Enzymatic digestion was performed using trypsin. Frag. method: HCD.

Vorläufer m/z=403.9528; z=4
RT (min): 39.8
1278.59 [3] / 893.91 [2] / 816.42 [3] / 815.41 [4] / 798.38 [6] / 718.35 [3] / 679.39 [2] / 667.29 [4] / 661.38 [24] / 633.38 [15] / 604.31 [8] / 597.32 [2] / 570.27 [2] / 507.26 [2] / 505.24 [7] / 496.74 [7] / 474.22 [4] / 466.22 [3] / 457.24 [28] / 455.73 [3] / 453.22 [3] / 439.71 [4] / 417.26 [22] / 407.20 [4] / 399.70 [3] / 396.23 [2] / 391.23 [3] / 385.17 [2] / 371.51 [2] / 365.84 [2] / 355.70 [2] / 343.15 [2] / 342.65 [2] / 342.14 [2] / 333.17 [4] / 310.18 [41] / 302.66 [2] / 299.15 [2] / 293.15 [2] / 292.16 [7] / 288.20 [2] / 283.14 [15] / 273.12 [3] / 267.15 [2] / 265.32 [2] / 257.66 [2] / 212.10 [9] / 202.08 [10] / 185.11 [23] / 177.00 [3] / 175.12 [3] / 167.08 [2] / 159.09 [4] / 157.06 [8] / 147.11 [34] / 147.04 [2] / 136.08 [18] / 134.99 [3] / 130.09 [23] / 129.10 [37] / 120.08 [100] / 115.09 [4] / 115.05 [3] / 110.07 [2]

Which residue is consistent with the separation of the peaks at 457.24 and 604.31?
A residue mass of 147.07, that of phenylalanine (F), matches the observed gap of 147.07.

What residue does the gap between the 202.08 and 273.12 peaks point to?
The gap amounts to 71.04; the matching residue is alanine (A) at residue mass 71.04.

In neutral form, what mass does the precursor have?
1611.782 Da, found by subtracting 1.00728 from the m/z and multiplying the difference by 4.

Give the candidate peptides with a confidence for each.
SNAM[Oxidation]KHLPNFFYK
Chance of being right: 99%
Could also be: n/a

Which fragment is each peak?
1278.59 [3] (?) / 893.91 [2] (?) / 816.42 [3] (?) / 815.41 [4] (y6) / 798.38 [6] (b7) / 718.35 [3] (y5) / 679.39 [2] (?) / 667.29 [4] (b6-H2O) / 661.38 [24] (?) / 633.38 [15] (?) / 604.31 [8] (y4) / 597.32 [2] (y9²⁺) / 570.27 [2] (b10-NH3²⁺) / 507.26 [2] (?) / 505.24 [7] (b9²⁺) / 496.74 [7] (b9-NH3²⁺) / 474.22 [4] (?) / 466.22 [3] (?) / 457.24 [28] (y3) / 455.73 [3] (?) / 453.22 [3] (?) / 439.71 [4] (b8-NH3²⁺) / 417.26 [22] (?) / 407.20 [4] (?) / 399.70 [3] (b7²⁺) / 396.23 [2] (?) / 391.23 [3] (?) / 385.17 [2] (?) / 371.51 [2] (?) / 365.84 [2] (?) / 355.70 [2] (?) / 343.15 [2] (b6²⁺) / 342.65 [2] (?) / 342.14 [2] (?) / 333.17 [4] (?) / 310.18 [41] (y2) / 302.66 [2] (y4²⁺) / 299.15 [2] (b8³⁺) / 293.15 [2] (y2-NH3) / 292.16 [7] (y2-H2O) / 288.20 [2] (?) / 283.14 [15] (?) / 273.12 [3] (b3) / 267.15 [2] (?) / 265.32 [2] (?) / 257.66 [2] (?) / 212.10 [9] (int PN) / 202.08 [10] (b2) / 185.11 [23] (?) / 177.00 [3] (?) / 175.12 [3] (?) / 167.08 [2] (?) / 159.09 [4] (?) / 157.06 [8] (?) / 147.11 [34] (y1) / 147.04 [2] (?) / 136.08 [18] (Y immonium) / 134.99 [3] (?) / 130.09 [23] (y1-NH3) / 129.10 [37] (y1-H2O) / 120.08 [100] (F immonium) / 115.09 [4] (?) / 115.05 [3] (?) / 110.07 [2] (H immonium)